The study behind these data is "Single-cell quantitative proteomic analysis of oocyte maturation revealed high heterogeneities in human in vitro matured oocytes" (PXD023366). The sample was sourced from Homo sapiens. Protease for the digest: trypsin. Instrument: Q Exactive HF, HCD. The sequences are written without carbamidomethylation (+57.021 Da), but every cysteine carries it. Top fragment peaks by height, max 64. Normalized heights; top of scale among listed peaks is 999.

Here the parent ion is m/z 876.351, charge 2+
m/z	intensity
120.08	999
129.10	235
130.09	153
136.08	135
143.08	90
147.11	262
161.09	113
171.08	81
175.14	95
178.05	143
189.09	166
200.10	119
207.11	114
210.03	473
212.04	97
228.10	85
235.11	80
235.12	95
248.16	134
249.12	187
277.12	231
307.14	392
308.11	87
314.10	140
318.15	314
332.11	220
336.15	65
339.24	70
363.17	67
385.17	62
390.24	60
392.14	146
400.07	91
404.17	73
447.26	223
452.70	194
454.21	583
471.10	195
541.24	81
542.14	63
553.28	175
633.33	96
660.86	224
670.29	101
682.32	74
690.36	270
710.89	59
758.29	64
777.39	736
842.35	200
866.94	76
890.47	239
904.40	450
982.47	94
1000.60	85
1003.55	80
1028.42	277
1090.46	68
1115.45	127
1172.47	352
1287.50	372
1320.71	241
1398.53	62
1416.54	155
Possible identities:
* TSFEDGSGECEVFCK | 99%
Mods: only the fixed ones
Chemical formula: C72H106N18O29S2
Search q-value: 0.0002
Protein's organism: Homo sapiens
Neutral mass: 1750.687 Da
Identified fragments:
120.08	999	imm F
129.10	235	y1-H2O
130.09	153	y1-NH3
136.08	135	?
143.08	90	?
147.11	262	y1
161.09	113	a2
171.08	81	b2-H2O
175.14	95	?
178.05	143	?
189.09	166	b2
200.10	119	?
207.11	114	internal-SF-CO
210.03	473	?
212.04	97	?
228.10	85	?
235.11	80	internal-SF
235.12	95	?
248.16	134	?
249.12	187	internal-FE-CO
277.12	231	internal-FE
307.14	392	y2
308.11	87	internal-FC
314.10	140	?
318.15	314	b3-H2O
332.11	220	?
336.15	65	b3
339.24	70	?
363.17	67	?
385.17	62	?
390.24	60	?
392.14	146	internal-FED
400.07	91	?
404.17	73	?
447.26	223	?
452.70	194	?
454.21	583	y3
471.10	195	?
541.24	81	?
542.14	63	?
553.28	175	y4
633.33	96	?
660.86	224	?
670.29	101	?
682.32	74	y5
690.36	270	?
710.89	59	?
758.29	64	?
777.39	736	?
842.35	200	y6
866.94	76	?
890.47	239	?
904.40	450	?
982.47	94	?
1000.60	85	?
1003.55	80	?
1028.42	277	y8
1090.46	68	?
1115.45	127	y9
1172.47	352	y10
1287.50	372	y11
1320.71	241	?
1398.53	62	y12-H2O
1416.54	155	y12